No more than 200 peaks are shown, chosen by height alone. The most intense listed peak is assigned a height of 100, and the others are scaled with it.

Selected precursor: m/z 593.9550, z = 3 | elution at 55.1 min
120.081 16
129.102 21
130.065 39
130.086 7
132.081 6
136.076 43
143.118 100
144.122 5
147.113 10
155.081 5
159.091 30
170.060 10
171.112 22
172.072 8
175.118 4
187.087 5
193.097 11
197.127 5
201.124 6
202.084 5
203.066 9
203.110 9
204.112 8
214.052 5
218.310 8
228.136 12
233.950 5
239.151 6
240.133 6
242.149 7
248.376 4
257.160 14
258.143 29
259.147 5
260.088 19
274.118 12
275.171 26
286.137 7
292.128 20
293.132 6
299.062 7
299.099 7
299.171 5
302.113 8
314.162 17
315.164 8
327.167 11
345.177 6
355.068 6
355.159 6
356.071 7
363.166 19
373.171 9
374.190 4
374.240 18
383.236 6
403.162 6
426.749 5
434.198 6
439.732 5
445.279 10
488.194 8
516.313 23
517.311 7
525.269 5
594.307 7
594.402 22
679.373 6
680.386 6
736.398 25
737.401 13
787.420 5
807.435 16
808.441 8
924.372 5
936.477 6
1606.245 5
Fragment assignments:
129.10	y1-18
130.09	y1-17
136.08	imm. Y
143.12	a2
144.12	a2 M+1
147.11	y1
159.09	imm. W
171.11	b2
201.12	int. IS
203.07	int. SD
228.14	int. VQ
240.13	b3-18
242.15	int. AAV
257.16	y2-18
258.14	b3
259.15	b3 M+1
260.09	int. SDG
274.12	int. DW-28
275.17	y2
286.14	int. DGI
292.13	int. AGY
293.13	int. AGY M+1
299.17	int. AVQ
302.11	int. DW
345.18	a4
355.16	b4-18
363.17	int. AGYA
373.17	b4
374.24	y3
445.28	y4
516.31	y5
525.27	b6-18
679.37	y6
736.40	y7
737.40	y7 M+1
807.44	y8
808.44	y8 M+1
936.48	y9
Suggested sequence: GISDGIDWEAGYAAVQK
ID confidence: secure, 99%
Close rivals: none
PTMs: none
Elemental formula: C79H118N20O27
Theoretical neutral mass: 1778.8475 Da
Precursor mass error: -2.4 ppm
Share of listed intensity explained: 65%
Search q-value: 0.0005
Observed mass: 1778.843 Da
Stretches of unproven order: G1-I2, G5-W8

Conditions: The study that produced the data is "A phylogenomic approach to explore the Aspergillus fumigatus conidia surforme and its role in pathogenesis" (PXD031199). Experimental condition: material: conidial surface peptides (trypsin shaving); medium: potato dextrose agar. The protein sample was treated with trypsin for digestion. Instrument = Q Exactive HF.